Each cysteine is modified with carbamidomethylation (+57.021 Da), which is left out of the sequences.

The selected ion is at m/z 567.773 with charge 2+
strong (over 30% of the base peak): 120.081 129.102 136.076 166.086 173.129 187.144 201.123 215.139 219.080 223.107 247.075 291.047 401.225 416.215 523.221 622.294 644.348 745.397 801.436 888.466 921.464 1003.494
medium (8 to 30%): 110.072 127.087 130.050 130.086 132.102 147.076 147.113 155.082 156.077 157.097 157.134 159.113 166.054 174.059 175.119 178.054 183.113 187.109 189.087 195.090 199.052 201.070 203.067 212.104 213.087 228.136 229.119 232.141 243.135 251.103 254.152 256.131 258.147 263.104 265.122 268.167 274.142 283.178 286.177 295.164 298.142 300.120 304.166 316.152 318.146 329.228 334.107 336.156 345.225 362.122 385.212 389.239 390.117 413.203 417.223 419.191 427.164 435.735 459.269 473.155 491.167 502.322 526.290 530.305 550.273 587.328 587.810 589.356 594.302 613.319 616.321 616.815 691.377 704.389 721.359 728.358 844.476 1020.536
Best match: MDSPDSLIEK
ID confidence: 99%
Molecular formula: C47H79N11O19S | Theoretical neutral mass: 1133.5274 Da | Bond coverage: 8 of 9 | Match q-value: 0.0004 | From protein: Epidermal retinol dehydrogenase 2 (sdr16c5b, Q7SZ49) | Organism: Danio rerio | Precursor neutral mass: 1133.531 Da | Specificity: one end was not made by the enzyme
Peak assignments:
129.102 y1-H2O
130.086 y1-NH3
147.113 y1
219.080 a2
247.075 b2
258.147 y2-H2O
286.177 y5-H2O++
298.142 int. DSL-H2O
300.120 int. DSP
316.152 int. DSL
334.107 b3
389.239 y3
401.225 y7++
413.203 int. PDSL
435.735 y8-H2O++
502.322 y4
526.290 int. PDSLI
589.356 y5
704.389 y6
801.436 y7
888.466 y8
1003.494 y9

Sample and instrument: The analysed material came from Danio rerio. The sample: material: gut; genotype: wild type. The enzyme used for digestion was trypsin. Instrument: Orbitrap Exploris 480, HCD.